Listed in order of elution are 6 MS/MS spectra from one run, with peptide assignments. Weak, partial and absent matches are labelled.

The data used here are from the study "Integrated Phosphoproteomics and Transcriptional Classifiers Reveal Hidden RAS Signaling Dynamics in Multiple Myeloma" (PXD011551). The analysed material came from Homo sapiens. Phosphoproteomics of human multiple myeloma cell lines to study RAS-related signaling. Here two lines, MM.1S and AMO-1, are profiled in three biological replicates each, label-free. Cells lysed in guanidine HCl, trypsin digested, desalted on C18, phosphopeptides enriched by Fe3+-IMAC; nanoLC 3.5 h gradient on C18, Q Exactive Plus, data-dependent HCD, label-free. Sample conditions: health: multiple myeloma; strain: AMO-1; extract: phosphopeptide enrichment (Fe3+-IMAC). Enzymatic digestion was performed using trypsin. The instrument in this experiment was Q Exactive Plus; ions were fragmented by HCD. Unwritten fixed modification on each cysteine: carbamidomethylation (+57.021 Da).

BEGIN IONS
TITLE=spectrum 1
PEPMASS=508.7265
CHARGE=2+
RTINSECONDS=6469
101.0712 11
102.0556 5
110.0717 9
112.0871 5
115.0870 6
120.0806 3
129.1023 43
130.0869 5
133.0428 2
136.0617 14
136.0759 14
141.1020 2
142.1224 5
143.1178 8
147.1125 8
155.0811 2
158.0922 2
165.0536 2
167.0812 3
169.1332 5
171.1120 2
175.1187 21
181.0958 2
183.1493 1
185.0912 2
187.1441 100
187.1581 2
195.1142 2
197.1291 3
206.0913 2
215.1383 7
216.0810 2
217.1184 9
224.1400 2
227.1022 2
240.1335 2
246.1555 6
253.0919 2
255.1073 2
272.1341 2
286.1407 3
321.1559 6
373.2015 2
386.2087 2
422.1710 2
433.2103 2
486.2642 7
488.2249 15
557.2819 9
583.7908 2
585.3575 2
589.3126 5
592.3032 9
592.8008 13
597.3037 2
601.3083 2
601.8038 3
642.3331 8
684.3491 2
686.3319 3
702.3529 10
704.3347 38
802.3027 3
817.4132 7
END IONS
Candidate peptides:
* TIDRFS(+79.97)PT (near certain)
Mass error: +0.9 ppm | Backbone bonds with an ion: 3 of 7 | Taxon: Homo sapiens | Precursor neutral mass: 1015.438 Da
Fragment assignments: y1-H2O (102.0556), R-NH3 immonium (112.0871), F immonium (120.0806), a2 (187.1441), b2-H2O (197.1291), b2 (215.1383), y2 (217.1184), int(DR) (272.1341), y3-H3PO4 (286.1407), y4-H3PO4 (433.2103), b4 (486.2642), y5-H3PO4 (589.3126), b6-H3PO4 (702.3529), y6-H3PO4 (704.3347), y6 (802.3027), y7-H3PO4 (817.4132)

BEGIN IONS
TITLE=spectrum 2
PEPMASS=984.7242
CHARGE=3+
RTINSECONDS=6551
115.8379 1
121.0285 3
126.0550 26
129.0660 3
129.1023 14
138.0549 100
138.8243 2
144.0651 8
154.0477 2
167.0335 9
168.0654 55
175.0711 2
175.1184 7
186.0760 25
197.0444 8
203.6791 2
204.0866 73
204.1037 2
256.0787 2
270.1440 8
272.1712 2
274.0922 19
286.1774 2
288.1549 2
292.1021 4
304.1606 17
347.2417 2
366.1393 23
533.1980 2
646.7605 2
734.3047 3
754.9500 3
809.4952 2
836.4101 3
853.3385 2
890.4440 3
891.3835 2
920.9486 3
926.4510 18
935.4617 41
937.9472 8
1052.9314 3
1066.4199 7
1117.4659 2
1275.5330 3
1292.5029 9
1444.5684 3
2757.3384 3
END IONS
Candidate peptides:
* SSLSNNECGSLDKTS(+79.97)PEMSNSNNDER (likely)
* SSLSNNECGSLDKT(+79.97)SPEMSNSNNDER (long shot)
* SSLSNNECGS(+79.97)LDKTSPEMSNSNNDER (long shot)
* SSLS(+79.97)NNECGSLDKTSPEMSNSNNDER (long shot)
Localization is not certain.
Taxon: Homo sapiens | Precursor neutral mass: 2951.151 Da
Fragment assignments (best match): b2 (175.0711), y1 (175.1184), b3-H2O (270.1440), b3 (288.1549), y2 (304.1606), y11^2 (646.7605), y6 (734.3047), y9 (1066.4199), y11 (1292.5029)

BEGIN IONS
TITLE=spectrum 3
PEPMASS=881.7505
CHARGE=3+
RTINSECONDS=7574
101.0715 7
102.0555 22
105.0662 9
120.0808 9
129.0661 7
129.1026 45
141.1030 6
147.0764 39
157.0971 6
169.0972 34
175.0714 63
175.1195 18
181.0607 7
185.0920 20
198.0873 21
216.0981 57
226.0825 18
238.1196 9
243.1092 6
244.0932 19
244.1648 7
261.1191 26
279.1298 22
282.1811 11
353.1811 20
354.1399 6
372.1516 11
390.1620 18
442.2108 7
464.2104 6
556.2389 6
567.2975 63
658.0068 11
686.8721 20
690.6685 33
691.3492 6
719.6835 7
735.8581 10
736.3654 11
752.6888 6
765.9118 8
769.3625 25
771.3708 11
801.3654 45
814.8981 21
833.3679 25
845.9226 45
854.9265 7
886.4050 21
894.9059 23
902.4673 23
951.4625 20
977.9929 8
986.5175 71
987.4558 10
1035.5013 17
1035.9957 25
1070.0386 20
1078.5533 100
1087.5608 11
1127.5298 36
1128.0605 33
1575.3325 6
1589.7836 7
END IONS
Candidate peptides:
* SSSQPSPAICSAPATLTPRS(+79.97)PHASR (likely)
* SSSQPSPAICSAPATLT(+79.97)PRSPHASR (long shot)
Localization is not certain.
Taxon: Homo sapiens | Precursor neutral mass: 2642.230 Da
Fragment assignments (best match): Q immonium (101.0715), int(PA-CO) (141.1030), a2 (147.0764), int(PS-CO) (157.0971), int(PA) (169.0972), b2 (175.0714), y1 (175.1195), int(PS) (185.0920), int(SQ-H2O) (198.0873), int(SQ) (216.0981), b3-H2O (244.0932), int(PAI) (282.1811), int(PSPA) (353.1811), b4-H2O (372.1516), b4 (390.1620), int(PAIC) (442.2108), b6-H2O (556.2389), y5 (567.2975), y13-H3PO4^2 (686.8721), y13^2 (735.8581), y13^2 13C (736.3654), y15-H3PO4^2 (765.9118), y14^2 (771.3708), y15^2 (814.8981), y16-H3PO4^2 (845.9226), y16-NH3^2 (886.4050), y16^2 (894.9059), y17-H3PO4^2 (902.4673), y17^2 (951.4625), y19-H3PO4^2 (986.5175), y8 (987.4558), y19^2 (1035.5013), y19^2 13C (1035.9957), y21-H3PO4^2 (1078.5533), y21^2 (1127.5298)

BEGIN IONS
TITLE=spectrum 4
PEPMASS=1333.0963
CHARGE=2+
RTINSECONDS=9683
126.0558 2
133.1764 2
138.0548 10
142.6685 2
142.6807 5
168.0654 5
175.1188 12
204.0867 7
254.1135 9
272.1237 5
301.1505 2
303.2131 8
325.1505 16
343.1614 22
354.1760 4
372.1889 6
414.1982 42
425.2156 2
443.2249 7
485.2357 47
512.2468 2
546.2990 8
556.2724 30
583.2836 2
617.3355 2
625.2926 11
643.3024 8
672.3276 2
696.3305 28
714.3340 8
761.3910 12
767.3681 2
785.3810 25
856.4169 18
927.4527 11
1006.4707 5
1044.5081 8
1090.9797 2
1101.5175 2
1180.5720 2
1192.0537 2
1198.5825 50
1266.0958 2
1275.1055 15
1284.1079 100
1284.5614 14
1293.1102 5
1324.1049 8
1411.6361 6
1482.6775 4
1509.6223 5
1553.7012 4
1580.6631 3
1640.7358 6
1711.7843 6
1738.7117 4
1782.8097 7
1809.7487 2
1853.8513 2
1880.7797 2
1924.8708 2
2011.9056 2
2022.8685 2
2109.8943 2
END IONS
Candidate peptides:
* (+42.01)-AASAAAASAAAASAASGS(+79.97)PGPGEGSAGGEKR (very likely)
* (+42.01)-AASAAAASAAAASAAS(+79.97)GSPGPGEGSAGGEKR (long shot)
Localization is not certain.
Mass error: +0.1 ppm | Backbone bonds with an ion: 20 of 30 | Taxon: Homo sapiens | Precursor neutral mass: 2664.178 Da
Fragment assignments (best match): y1 (175.1188), b3-H2O (254.1135), b3 (272.1237), int(ASAA) (301.1505), y2 (303.2131), b4-H2O (325.1505), b4 (343.1614), int(GGEK) (372.1889), b5 (414.1982), b6 (485.2357), y5 (546.2990), b7 (556.2724), y6 (617.3355), b8-H2O (625.2926), b8 (643.3024), b9-H2O (696.3305), b9 (714.3340), y8 (761.3910), b10-H2O (767.3681), b10 (785.3810), b11 (856.4169), b12 (927.4527), y24-H3PO4^2 (1006.4707), y11 (1044.5081), y25^2 (1090.9797), y12 (1101.5175), y13-H2O (1180.5720), y29-H3PO4^2 (1192.0537), y13 (1198.5825), parent-H3PO4^2 (1284.1079), parent-H2O^2 (1324.1049), y16-H3PO4 (1411.6361), y17-H3PO4 (1482.6775), y16 (1509.6223), y18-H3PO4 (1553.7012), y17 (1580.6631), y19-H3PO4 (1640.7358), y20-H3PO4 (1711.7843), y19 (1738.7117), y21-H3PO4 (1782.8097), y20 (1809.7487), y22-H3PO4 (1853.8513), y21 (1880.7797), y24-H3PO4 (2011.9056), y23 (2022.8685), y24 (2109.8943)

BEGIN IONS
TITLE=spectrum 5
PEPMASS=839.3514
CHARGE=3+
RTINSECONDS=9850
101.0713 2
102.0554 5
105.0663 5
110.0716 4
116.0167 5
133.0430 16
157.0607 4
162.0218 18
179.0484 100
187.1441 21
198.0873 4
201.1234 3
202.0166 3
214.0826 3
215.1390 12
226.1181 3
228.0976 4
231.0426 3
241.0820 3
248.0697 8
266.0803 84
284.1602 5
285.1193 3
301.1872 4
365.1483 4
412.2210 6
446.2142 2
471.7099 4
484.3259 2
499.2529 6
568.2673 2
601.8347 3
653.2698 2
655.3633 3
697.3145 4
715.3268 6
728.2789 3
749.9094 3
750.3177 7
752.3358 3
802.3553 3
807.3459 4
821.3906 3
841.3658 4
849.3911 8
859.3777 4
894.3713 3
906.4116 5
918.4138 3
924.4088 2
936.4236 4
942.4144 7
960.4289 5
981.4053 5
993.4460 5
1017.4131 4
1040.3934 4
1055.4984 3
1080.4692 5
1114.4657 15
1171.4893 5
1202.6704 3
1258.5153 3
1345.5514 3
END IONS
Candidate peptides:
* TLS(+79.97)QSSESGTLSSGPPGHTMEVSC (likely)
* TLSQS(+79.97)SESGTLSSGPPGHTMEVSC (long shot)
* TLSQSS(+79.97)ESGTLSSGPPGHTMEVSC (long shot)
* TLSQSSES(+79.97)GTLSSGPPGHTMEVSC (long shot)
Localization is not certain.
Taxon: Homo sapiens | Precursor neutral mass: 2515.032 Da
Fragment assignments (best match): Q immonium (101.0713), E immonium (102.0554), H immonium (110.0716), C(cam) immonium (133.0430), y1 (179.0484), a2 (187.1441), int(LS) (201.1234), b2 (215.1390), y2-H2O (248.0697), y2 (266.0803), b3-H3PO4 (284.1602), y3 (365.1483), b4-H3PO4 (412.2210), b5-H3PO4 (499.2529), int(PGHTME) (653.2698), b7-H3PO4 (715.3268), b8-H3PO4 (802.3553), b9-H3PO4 (859.3777), b10-H3PO4 (960.4289), y9 (1017.4131), b10-H2O (1040.3934), y10 (1114.4657), b11 (1171.4893), b12 (1258.5153), b13 (1345.5514)

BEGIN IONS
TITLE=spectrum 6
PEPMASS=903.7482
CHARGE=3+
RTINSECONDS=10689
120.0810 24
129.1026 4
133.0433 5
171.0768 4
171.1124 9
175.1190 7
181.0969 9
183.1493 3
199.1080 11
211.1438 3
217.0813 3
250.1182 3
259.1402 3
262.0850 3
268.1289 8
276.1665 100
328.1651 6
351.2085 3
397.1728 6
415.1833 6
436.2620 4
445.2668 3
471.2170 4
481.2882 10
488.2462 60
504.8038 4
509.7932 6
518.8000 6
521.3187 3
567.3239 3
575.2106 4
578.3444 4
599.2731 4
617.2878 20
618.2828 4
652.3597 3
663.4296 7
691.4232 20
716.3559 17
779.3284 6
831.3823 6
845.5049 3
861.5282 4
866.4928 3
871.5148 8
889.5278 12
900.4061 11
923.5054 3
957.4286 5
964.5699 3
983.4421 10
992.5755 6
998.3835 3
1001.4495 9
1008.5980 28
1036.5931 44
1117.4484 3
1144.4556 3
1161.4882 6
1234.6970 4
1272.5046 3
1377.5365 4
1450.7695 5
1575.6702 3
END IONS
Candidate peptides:
* LGPGRPLPTFPTSECTS(+79.97)DVEPDTR (near certain)
Mass error: +2.8 ppm | Backbone bonds with an ion: 16 of 23 | Taxon: Homo sapiens | Precursor neutral mass: 2708.223 Da
Fragment assignments: F immonium (120.0810), C(cam) immonium (133.0433), b2 (171.1124), y1 (175.1190), int(PT-H2O) (181.0969), int(PL-CO) (183.1493), int(PT) (199.1080), int(PL) (211.1438), int(SE) (217.0813), y2-NH3 (259.1402), int(CT) (262.0850), y2 (276.1665), int(PTSE) (415.1833), b9-H2O^2 (436.2620), b9^2 (445.2668), y4-NH3 (471.2170), b5 (481.2882), y4 (488.2462), b10-H2O^2 (509.7932), b10^2 (518.8000), int(PGRPL) (521.3187), b11^2 (567.3239), int(PTSEC) (575.2106), b6 (578.3444), y5-H2O (599.2731), y5 (617.2878), b13-H2O^2 (652.3597), a7 (663.4296), b7 (691.4232), y6 (716.3559), y7 (831.3823), a9 (861.5282), b9-H2O (871.5148), b9 (889.5278), y8-H3PO4 (900.4061), y8 (998.3835), y9-H3PO4 (1001.4495), a10 (1008.5980), b10 (1036.5931), y10-H3PO4 (1161.4882), b12 (1234.6970), b14 (1450.7695), y14-H3PO4 (1575.6702)